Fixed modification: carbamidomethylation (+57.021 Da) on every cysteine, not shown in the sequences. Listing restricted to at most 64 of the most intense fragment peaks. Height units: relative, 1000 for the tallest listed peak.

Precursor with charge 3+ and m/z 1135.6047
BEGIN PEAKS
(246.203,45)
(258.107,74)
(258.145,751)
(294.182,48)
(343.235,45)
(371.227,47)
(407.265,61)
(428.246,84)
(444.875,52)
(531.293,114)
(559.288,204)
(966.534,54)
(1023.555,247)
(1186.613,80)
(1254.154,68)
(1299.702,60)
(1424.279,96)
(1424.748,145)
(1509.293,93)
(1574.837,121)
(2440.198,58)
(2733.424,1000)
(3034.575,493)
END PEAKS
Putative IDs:
* SAVIGMIGAVLGIERDHSLGEIYGPGYLELFK - fairly confident, 90%
Chemical formula: C156H246N38O45S; Monoisotopic mass: 3403.7850 Da; Share of listed intensity explained: 84%; Backbone bonds with an ion: 11 of 31; Protein match: Putative CRISPR-associated protein Cas5d (cas5-1, A0A060HR59); Organism: Nitrososphaera viennensis
Marked peaks:
- y25, 2733.424
- b3, 258.145
- y28, 3034.575
- y9, 1023.555
- b6, 559.288
- a6, 531.293
- y28-NH3++, 1509.293
- b5, 428.246
- y10, 1186.613
- y3, 407.265
- y11, 1299.702
- y8, 966.534
- y2, 294.182
- b4, 371.227
- a4, 343.235

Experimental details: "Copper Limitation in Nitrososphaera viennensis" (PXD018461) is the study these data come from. The sample material stems from Nitrososphaera viennensis EN76. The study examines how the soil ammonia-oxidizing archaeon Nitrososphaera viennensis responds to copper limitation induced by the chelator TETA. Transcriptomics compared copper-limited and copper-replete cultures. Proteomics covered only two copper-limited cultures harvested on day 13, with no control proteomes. Sample details: strain: EN76; material: cells; treatment: copper limitation (TETA chelator); time: 13 days; extract: TRIzol protein extract. The proteins underwent trypsin digestion. Acquired on Q Exactive Plus. Multiply charged fragments may be listed at their singly charged m/z, since the data were charge-deconvoluted.